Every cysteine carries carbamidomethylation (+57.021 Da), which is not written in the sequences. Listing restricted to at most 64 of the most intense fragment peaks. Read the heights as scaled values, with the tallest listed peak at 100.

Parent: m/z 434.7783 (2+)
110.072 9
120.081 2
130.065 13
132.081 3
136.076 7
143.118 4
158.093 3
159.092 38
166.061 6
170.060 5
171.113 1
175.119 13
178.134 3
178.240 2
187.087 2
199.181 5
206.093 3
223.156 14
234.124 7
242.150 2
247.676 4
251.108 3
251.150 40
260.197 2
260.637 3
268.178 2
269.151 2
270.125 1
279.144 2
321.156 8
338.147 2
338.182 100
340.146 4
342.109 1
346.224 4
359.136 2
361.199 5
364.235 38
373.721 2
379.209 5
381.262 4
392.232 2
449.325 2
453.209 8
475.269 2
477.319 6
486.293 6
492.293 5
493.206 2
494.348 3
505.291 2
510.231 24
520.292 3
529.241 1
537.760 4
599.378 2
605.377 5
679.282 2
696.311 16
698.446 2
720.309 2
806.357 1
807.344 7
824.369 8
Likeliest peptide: GLVLPELK
Assignment confidence: long shot
Measured neutral mass: 867.542 Da
Matched peaks: y2 (260.20), y4 (486.29), y5 (599.38), y6 (698.45), b2 (171.11), a2 (143.12)

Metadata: Biological source: Moorella thermoacetica ATCC 39073. Sample details: strain: ATCC 39073. Protease used: trypsin. The instrument in this experiment was Orbitrap Fusion Lumos; ions were fragmented by HCD.